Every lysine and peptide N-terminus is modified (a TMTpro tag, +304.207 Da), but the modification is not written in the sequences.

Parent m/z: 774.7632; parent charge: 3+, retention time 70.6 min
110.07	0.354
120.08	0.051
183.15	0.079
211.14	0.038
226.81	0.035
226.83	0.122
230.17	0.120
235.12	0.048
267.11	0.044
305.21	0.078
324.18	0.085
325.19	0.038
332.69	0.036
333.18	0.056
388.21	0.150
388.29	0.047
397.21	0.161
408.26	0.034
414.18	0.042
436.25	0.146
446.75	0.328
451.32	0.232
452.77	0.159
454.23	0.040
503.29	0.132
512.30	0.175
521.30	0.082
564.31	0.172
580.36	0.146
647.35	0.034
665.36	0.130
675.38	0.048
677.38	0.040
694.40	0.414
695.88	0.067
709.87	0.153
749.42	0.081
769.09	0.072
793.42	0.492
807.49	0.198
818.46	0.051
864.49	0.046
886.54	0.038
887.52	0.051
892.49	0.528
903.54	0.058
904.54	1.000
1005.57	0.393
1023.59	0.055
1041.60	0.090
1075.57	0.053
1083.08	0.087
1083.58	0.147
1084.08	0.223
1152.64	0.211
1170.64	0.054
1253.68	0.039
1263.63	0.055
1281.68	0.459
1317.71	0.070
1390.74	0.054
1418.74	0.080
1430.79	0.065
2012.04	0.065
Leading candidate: MQTQVLFEHPLNEK [secure]
PTMs: only the fixed ones | Molecular formula: C92[13C]14H170N22[15N]4O29S | Mass error: -0.9 ppm | Bonds covered: 13 of 13 | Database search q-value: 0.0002 | Precursor neutral mass: 2321.268 Da | Residues whose order the peaks leave open: none
Explained peaks:
* 451.32 = y1+
* 580.36 = y2+
* 694.40 = y3+
* 807.49 = y4+
* 904.54 = y5+
* 452.77 = y5++
* 1041.60 = y6+
* 521.30 = y6++
* 1170.64 = y7+
* 1317.71 = y8+
* 1430.79 = y9+
* 436.25 = b1+
* 564.31 = b2+
* 665.36 = b3+
* 793.42 = b4+
* 892.49 = b5+
* 1005.57 = b6+
* 1152.64 = b7+
* 1281.68 = b8+
* 1418.74 = b9+
* 709.87 = b9++
* 677.38 = y3-NH3+
* 887.52 = y5-NH3+
* 1023.59 = y6-H2O+
* 512.30 = y6-H2O++
* 647.35 = b3-H2O+
* 408.26 = a1+
* 864.49 = a5+
* 1253.68 = a8+
* 1390.74 = a9+
* 769.09 = prec-NH3+++
* 183.15 = int(PL-CO)
* 211.14 = int(PL)
* 235.12 = int(HP)
* 267.11 = int(EH)
* 325.19 = int(PLN)
* 414.18 = int(FEH)
* 454.23 = int(PLNE)
* 110.07 = immonium H
* 120.08 = immonium F
* 305.21 = intact tag

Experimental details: Digestion protease: trypsin. Source instrument: Orbitrap Fusion Lumos.